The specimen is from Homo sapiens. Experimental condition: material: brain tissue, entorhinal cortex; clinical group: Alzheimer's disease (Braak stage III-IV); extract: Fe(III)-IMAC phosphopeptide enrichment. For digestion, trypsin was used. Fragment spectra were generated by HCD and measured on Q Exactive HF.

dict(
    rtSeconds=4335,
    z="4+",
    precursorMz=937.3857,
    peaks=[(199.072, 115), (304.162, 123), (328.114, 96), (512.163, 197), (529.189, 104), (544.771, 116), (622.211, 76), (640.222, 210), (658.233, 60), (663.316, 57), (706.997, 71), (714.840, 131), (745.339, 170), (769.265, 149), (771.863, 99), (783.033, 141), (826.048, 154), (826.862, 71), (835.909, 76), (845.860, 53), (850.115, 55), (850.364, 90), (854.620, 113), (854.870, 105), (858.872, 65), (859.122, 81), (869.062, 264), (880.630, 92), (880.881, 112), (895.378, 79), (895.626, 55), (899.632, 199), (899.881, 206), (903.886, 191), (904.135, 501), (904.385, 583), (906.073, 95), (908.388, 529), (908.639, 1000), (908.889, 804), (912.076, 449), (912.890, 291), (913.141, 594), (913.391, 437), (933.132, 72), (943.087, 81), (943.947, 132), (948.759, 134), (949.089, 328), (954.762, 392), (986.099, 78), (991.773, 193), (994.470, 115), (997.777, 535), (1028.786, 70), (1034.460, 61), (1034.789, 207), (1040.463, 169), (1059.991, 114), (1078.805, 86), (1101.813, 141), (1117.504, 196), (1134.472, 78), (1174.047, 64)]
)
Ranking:
1. ES(ph)ESDQEQEEEIDMTSEKNPQDEQERIEER	55%
2. ESES(ph)DQEQEEEIDMTSEKNPQDEQERIEER	40%
Neutral mass: 3745.514 Da
What each peak is for the leading candidate: 199.072 b2-H3PO4 | 304.162 y2 | 328.114 b3-H3PO4 | 544.771 y8²⁺ | 658.233 b6-H3PO4 | 663.316 y16³⁺ | 706.997 y17³⁺ | 714.840 y11²⁺ | 745.339 y18³⁺ | 771.863 y12²⁺ | 783.033 y19³⁺ | 826.048 y20³⁺ | 835.909 y13²⁺ | 869.062 y21³⁺ | 912.076 y22³⁺ | 912.890 precursor-H3PO4⁴⁺ | 913.141 precursor-H3PO4⁴⁺ isotope | 913.391 precursor-H3PO4⁴⁺ 2nd isotope | 933.132 precursor-NH3⁴⁺ | 943.947 y15²⁺ | 954.762 y23³⁺ | 994.470 y16²⁺ | 997.777 y24³⁺ | 1040.463 y25³⁺ | 1059.991 y17²⁺ | 1078.805 y26³⁺ | 1117.504 y18²⁺ | 1174.047 y19²⁺